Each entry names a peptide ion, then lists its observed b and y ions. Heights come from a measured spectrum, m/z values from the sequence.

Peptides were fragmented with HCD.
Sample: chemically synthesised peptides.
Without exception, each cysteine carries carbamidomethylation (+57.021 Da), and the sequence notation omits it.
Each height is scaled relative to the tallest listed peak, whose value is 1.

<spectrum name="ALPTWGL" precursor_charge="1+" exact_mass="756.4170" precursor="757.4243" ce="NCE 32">
<peaks>
<Peak x="185.1284" relInt="0.070" label="b2"/>
<Peak x="282.1812" relInt="0.040" label="b3"/>
<Peak x="375.2027" relInt="0.450" label="y3"/>
<Peak x="383.2289" relInt="0.060" label="b4"/>
<Peak x="476.2504" relInt="0.070" label="y4"/>
<Peak x="569.3082" relInt="0.020" label="b5"/>
<Peak x="573.3031" relInt="1.000" label="y5"/>
<Peak x="626.3297" relInt="0.030" label="b6"/>
<Peak x="686.3872" relInt="0.030" label="y6"/>
</peaks>
</spectrum>

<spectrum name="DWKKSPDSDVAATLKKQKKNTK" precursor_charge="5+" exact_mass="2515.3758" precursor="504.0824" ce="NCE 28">
<peaks>
<Peak x="147.1128" relInt="0.200" label="y1"/>
<Peak x="429.2112" relInt="0.400" label="b7^2"/>
<Peak x="453.6208" relInt="0.200" label="y12^3"/>
<Peak x="501.8246" relInt="0.400" label="y8^2"/>
<Peak x="530.2407" relInt="0.600" label="b9^2"/>
<Peak x="553.9966" relInt="0.400" label="y15^3"/>
<Peak x="558.3666" relInt="0.400" label="y9^2"/>
<Peak x="579.7749" relInt="0.600" label="b10^2"/>
<Peak x="608.8904" relInt="0.800" label="y10^2"/>
<Peak x="615.2935" relInt="0.400" label="b11^2"/>
<Peak x="644.4090" relInt="1.000" label="y11^2"/>
<Peak x="679.9276" relInt="0.600" label="y12^2"/>
</peaks>
</spectrum>

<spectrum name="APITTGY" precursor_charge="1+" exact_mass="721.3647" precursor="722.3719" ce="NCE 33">
<peaks>
<Peak x="169.0972" relInt="1.000" label="b2"/>
<Peak x="182.0812" relInt="0.220" label="y1"/>
<Peak x="239.1026" relInt="0.390" label="y2"/>
<Peak x="282.1812" relInt="0.430" label="b3"/>
<Peak x="340.1503" relInt="0.180" label="y3"/>
<Peak x="383.2289" relInt="0.510" label="b4"/>
<Peak x="441.1980" relInt="0.250" label="y4"/>
<Peak x="484.2766" relInt="0.090" label="b5"/>
<Peak x="541.2980" relInt="0.110" label="b6"/>
<Peak x="651.3348" relInt="0.180" label="y6"/>
</peaks>
</spectrum>

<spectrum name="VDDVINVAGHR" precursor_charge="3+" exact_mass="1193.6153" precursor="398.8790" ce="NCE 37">
<peaks>
<Peak x="156.5926" relInt="0.040" label="y2^2"/>
<Peak x="175.1190" relInt="0.730" label="y1"/>
<Peak x="185.1033" relInt="0.040" label="y3^2"/>
<Peak x="215.1026" relInt="0.360" label="b2"/>
<Peak x="220.6219" relInt="0.040" label="y4^2"/>
<Peak x="270.1561" relInt="0.010" label="y5^2"/>
<Peak x="312.1779" relInt="0.110" label="y2"/>
<Peak x="330.1296" relInt="0.910" label="b3"/>
<Peak x="369.1993" relInt="0.570" label="y3"/>
<Peak x="429.1980" relInt="0.120" label="b4"/>
<Peak x="440.2365" relInt="1.000" label="y4"/>
<Peak x="539.3049" relInt="0.420" label="y5"/>
<Peak x="542.2820" relInt="0.020" label="b5"/>
<Peak x="653.3478" relInt="0.790" label="y6"/>
<Peak x="656.3250" relInt="0.020" label="b6"/>
<Peak x="766.4318" relInt="0.350" label="y7"/>
<Peak x="865.5002" relInt="0.020" label="y8"/>
</peaks>
</spectrum>

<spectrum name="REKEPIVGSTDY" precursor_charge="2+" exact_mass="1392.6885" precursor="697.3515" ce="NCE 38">
<peaks>
<Peak x="182.0812" relInt="0.580" label="y1"/>
<Peak x="286.1510" relInt="0.190" label="b2"/>
<Peak x="297.1081" relInt="0.740" label="y2"/>
<Peak x="377.2163" relInt="0.310" label="b6^2"/>
<Peak x="398.1558" relInt="0.110" label="y3"/>
<Peak x="414.2459" relInt="0.380" label="b3"/>
<Peak x="426.7505" relInt="0.120" label="b7^2"/>
<Peak x="543.2885" relInt="1.000" label="b4"/>
<Peak x="606.8146" relInt="0.080" label="b11^2"/>
<Peak x="640.3413" relInt="0.220" label="b5"/>
<Peak x="753.4254" relInt="0.880" label="b6"/>
<Peak x="852.4938" relInt="0.650" label="b7"/>
<Peak x="909.5153" relInt="0.460" label="b8"/>
<Peak x="996.5472" relInt="0.150" label="b9"/>
<Peak x="1097.5950" relInt="0.060" label="b10"/>
<Peak x="1212.6219" relInt="0.220" label="b11"/>
</peaks>
</spectrum>

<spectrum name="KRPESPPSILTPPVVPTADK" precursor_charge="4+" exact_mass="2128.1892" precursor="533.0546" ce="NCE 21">
<peaks>
<Peak x="266.1423" relInt="0.170" label="y5^2"/>
<Peak x="315.6765" relInt="0.050" label="y6^2"/>
<Peak x="369.2170" relInt="0.020" label="b10^3"/>
<Peak x="402.8995" relInt="0.090" label="b11^3"/>
<Peak x="413.7371" relInt="0.030" label="y8^2"/>
<Peak x="434.2245" relInt="0.010" label="y4"/>
<Peak x="435.2505" relInt="0.080" label="b12^3"/>
<Peak x="440.2378" relInt="0.020" label="b8^2"/>
<Peak x="462.2635" relInt="1.000" label="y9^2"/>
<Peak x="467.6014" relInt="0.070" label="b13^3"/>
<Peak x="496.7798" relInt="0.140" label="b9^2"/>
<Peak x="500.6242" relInt="0.020" label="b14^3"/>
<Peak x="512.7873" relInt="0.040" label="y10^2"/>
<Peak x="531.2773" relInt="0.470" label="y5"/>
<Peak x="533.6470" relInt="0.050" label="b15^3"/>
<Peak x="553.3218" relInt="0.280" label="b10^2"/>
<Peak x="603.8457" relInt="0.700" label="b11^2"/>
<Peak x="630.3457" relInt="0.110" label="y6"/>
<Peak x="652.3721" relInt="0.040" label="b12^2"/>
<Peak x="729.4141" relInt="0.060" label="y7"/>
<Peak x="750.4327" relInt="0.410" label="b14^2"/>
<Peak x="799.9669" relInt="0.090" label="b15^2"/>
<Peak x="826.4669" relInt="0.170" label="y8"/>
<Peak x="923.5197" relInt="0.120" label="y9"/>
</peaks>
</spectrum>

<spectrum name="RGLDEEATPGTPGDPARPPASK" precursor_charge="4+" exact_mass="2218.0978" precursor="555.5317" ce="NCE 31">
<peaks>
<Peak x="147.1128" relInt="0.050" label="y1"/>
<Peak x="234.1448" relInt="0.050" label="y2"/>
<Peak x="286.1454" relInt="0.010" label="b5^2"/>
<Peak x="327.2139" relInt="0.030" label="b3"/>
<Peak x="350.6667" relInt="0.050" label="b6^2"/>
<Peak x="364.8647" relInt="0.070" label="y11^3"/>
<Peak x="386.1852" relInt="0.050" label="b7^2"/>
<Peak x="398.5473" relInt="0.010" label="y12^3"/>
<Peak x="412.2429" relInt="0.550" label="y8^2"/>
<Peak x="436.7090" relInt="0.170" label="b8^2"/>
<Peak x="442.2408" relInt="0.170" label="b4"/>
<Peak x="449.9054" relInt="0.440" label="y14^3"/>
<Peak x="469.7563" relInt="0.020" label="y9^2"/>
<Peak x="483.5879" relInt="0.030" label="y15^3"/>
<Peak x="498.2671" relInt="0.040" label="y10^2"/>
<Peak x="499.2875" relInt="0.120" label="y5"/>
<Peak x="546.7935" relInt="1.000" label="y11^2"/>
<Peak x="571.2834" relInt="0.230" label="b5"/>
<Peak x="597.3173" relInt="0.140" label="y12^2"/>
<Peak x="625.8280" relInt="0.190" label="y13^2"/>
<Peak x="655.3886" relInt="0.020" label="y6"/>
<Peak x="674.3544" relInt="0.780" label="y14^2"/>
<Peak x="700.3260" relInt="0.660" label="b6"/>
<Peak x="724.8782" relInt="0.050" label="y15^2"/>
<Peak x="726.4257" relInt="0.020" label="y7"/>
<Peak x="771.3632" relInt="0.690" label="b7"/>
<Peak x="823.4785" relInt="0.510" label="y8"/>
<Peak x="872.4108" relInt="0.340" label="b8"/>
<Peak x="938.5054" relInt="0.040" label="y9"/>
<Peak x="995.5269" relInt="0.060" label="y10"/>
<Peak x="1092.5796" relInt="0.200" label="y11"/>
</peaks>
</spectrum>

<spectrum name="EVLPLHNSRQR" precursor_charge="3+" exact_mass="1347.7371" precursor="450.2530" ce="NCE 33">
<peaks>
<Peak x="175.1190" relInt="0.190" label="y1"/>
<Peak x="229.1183" relInt="0.110" label="b2"/>
<Peak x="303.1775" relInt="0.020" label="y2"/>
<Peak x="330.6805" relInt="0.040" label="y5^2"/>
<Peak x="399.2099" relInt="0.220" label="y6^2"/>
<Peak x="455.7519" relInt="0.230" label="y7^2"/>
<Peak x="504.2783" relInt="1.000" label="y8^2"/>
<Peak x="560.8203" relInt="0.300" label="y9^2"/>
<Peak x="610.3546" relInt="0.020" label="y10^2"/>
<Peak x="660.3536" relInt="0.040" label="y5"/>
</peaks>
</spectrum>

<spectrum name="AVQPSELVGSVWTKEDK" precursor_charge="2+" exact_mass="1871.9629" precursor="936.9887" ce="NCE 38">
<peaks>
<Peak x="147.1128" relInt="0.220" label="y1"/>
<Peak x="171.1128" relInt="0.580" label="b2"/>
<Peak x="262.1397" relInt="0.360" label="y2"/>
<Peak x="299.1714" relInt="0.280" label="b3"/>
<Peak x="391.1823" relInt="0.350" label="y3"/>
<Peak x="519.2773" relInt="0.540" label="y4"/>
<Peak x="620.3250" relInt="0.760" label="y5"/>
<Peak x="806.4043" relInt="0.820" label="y6"/>
<Peak x="905.4727" relInt="0.500" label="y7"/>
<Peak x="992.5048" relInt="0.210" label="y8"/>
<Peak x="1049.5262" relInt="1.000" label="y9"/>
<Peak x="1148.5946" relInt="0.430" label="y10"/>
<Peak x="1261.6787" relInt="0.150" label="y11"/>
<Peak x="1574.8060" relInt="0.290" label="y14"/>
</peaks>
</spectrum>